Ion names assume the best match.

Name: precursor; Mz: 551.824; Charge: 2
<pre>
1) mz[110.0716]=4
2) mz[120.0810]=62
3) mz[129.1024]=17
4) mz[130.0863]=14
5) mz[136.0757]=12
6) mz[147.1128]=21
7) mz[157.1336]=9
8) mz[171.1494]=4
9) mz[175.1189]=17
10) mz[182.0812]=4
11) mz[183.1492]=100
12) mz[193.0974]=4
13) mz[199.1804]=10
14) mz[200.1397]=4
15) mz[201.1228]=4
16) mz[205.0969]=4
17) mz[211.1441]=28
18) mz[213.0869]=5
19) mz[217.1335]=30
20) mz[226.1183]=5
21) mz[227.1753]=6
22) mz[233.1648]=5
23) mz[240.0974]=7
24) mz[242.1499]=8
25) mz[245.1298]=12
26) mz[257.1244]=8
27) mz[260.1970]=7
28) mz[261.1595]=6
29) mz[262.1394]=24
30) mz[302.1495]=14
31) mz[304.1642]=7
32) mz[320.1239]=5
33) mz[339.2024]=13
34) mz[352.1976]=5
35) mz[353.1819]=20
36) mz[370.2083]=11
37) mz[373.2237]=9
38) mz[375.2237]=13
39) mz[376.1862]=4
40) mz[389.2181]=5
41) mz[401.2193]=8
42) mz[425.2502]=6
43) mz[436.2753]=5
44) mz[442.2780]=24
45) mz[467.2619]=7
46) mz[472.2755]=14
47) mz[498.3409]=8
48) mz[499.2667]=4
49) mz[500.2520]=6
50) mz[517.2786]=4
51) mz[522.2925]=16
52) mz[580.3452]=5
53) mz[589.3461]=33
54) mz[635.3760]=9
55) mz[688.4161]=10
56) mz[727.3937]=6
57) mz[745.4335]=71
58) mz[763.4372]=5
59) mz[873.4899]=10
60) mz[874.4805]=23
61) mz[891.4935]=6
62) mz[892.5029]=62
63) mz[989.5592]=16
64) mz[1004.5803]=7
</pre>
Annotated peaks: y1 +R at 175.1189 | y4 +PIG at 442.2780 | y5 +F at 589.3461 | y6 +V at 688.4161 | y7 +G at 745.4335 | y7^2+ at 373.2237 | y8 +F at 892.5029 | y9 +P at 989.5592 | b2 +LP at 211.1441 | y4-17 at 425.2502 | a2 at 183.1492 | int. FG at 205.0969 | int. PF-28 at 217.1335 | int. PF at 245.1298 | int. PFG at 302.1495 | int. FGV at 304.1642 | int. PFGV at 401.2193 | imm F at 120.0810
Shortlist:
* LPFGVFPIGR: 99%
Chemical formula: C55H83N13O11 | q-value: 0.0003

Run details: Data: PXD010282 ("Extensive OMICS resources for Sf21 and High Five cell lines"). Organisms in this study: Spodoptera frugiperda and Trichoplusia ni. Recorded for this sample: strain: Sf21; material: cells; extract: tryptic peptides, high pH reversed-phase prefractionated; method: MaxQuant Andromeda peak list, HCD FTMS. The proteins had been digested by trypsin. Fragment m/z values are singly charged equivalents where a charge could be assigned, and as recorded otherwise.